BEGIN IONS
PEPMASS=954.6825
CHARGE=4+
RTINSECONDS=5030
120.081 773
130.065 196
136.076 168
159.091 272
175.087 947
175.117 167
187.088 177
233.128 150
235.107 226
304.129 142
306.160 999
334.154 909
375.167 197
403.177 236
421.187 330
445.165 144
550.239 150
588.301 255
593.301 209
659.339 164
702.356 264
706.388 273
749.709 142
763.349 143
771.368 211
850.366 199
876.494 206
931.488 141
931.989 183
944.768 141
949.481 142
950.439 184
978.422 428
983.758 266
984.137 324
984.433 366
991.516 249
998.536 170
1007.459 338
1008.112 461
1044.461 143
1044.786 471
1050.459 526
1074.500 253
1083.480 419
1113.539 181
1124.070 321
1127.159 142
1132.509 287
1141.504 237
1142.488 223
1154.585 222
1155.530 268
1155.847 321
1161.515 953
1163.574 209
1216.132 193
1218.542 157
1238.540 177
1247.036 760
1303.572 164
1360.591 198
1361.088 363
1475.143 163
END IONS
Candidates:
* FWSFVEATQNIGSSDHHDTDHSYYDAVLEAAFR: high, 99%
Formula: C171H235N45O56 | Theoretical neutral mass: 3814.6924 Da | Precursor error: +2.2 ppm | Explained intensity: 56% | Backbone bonds with an ion: 18 of 32 | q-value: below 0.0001 | Source protein: UDP-glucose:glycoprotein glucosyltransferase 1 (Uggt1, Q6P5E4) | Location: 76-108 | Precursor neutral mass: 3814.701 Da
Ions assigned:
175.117 y1
593.301 y5
706.388 y6
876.494 y8
991.516 y9
1154.585 y10
659.339 y11^2
771.368 y13^2
1218.542 y21^2
1247.036 y22^2
1303.572 y23^2
1360.591 y24^2
1475.143 y26^2
983.758 y26^3
1007.459 y27^3
1050.459 y28^3
1083.480 y29^3
1132.509 y30^3
1161.515 y31^3
334.154 b2
421.187 b3
1238.540 y22-17^2
403.177 b3-18
550.239 b4-18
306.160 a2
950.439 parent-17^4
235.107 internal-SF
120.081 Imm-F
136.076 Imm-Y
159.091 Imm-W
1361.088 y24^2+i

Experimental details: The sample derives from Mus musculus. The sample: material: primary myoblasts; genotype: floxed control (Tnf flox); time: 2 days differentiation; extract: cytoplasmic protein fraction. Protein cleavage by trypsin. Measured on Orbitrap Exploris 480 (HCD).